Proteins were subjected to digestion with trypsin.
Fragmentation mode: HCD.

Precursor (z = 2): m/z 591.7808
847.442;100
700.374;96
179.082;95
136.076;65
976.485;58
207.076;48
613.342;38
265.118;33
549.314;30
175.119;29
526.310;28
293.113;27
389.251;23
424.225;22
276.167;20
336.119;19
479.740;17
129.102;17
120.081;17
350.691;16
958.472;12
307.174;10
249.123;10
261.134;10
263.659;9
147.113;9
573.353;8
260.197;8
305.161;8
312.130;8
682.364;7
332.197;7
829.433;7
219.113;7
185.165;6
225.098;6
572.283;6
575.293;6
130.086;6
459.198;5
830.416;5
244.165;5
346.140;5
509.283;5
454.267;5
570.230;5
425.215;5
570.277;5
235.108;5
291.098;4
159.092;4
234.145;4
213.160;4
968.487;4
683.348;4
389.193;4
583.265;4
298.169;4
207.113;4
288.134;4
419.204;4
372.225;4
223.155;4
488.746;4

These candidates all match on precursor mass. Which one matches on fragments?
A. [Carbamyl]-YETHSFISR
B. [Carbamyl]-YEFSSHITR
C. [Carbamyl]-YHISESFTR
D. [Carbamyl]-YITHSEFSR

It is B, [Carbamyl]-YEFSSHITR. Totals of matched b and y ions: 7 for A, 15 for B, 5 for C and 4 for D.

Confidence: high
Ions assigned:
y1	175.12
y2	276.17
y3	389.25
y4	526.31
y4++	263.66
y5	613.34
y5++	307.17
y6	700.37
y6++	350.69
y7	847.44
y7++	424.23
y8	976.49
y8++	488.75
b1	207.08
b2	336.12
y3-NH3	372.23
y4-NH3	509.28
y5-H2O++	298.17
y6-H2O	682.36
y6-NH3	683.35
y7-H2O	829.43
y7-NH3	830.42
y8-H2O	958.47
y8-H2O++	479.74
a1	179.08
parent-NH3++	583.27
int(FS-CO)	207.11
int(SH)	225.10
int(FS)	235.11
int(SSH)	312.13
int(SSHI)	425.22
int(FSSH)	459.20
Imm-F	120.08
Imm-Y	136.08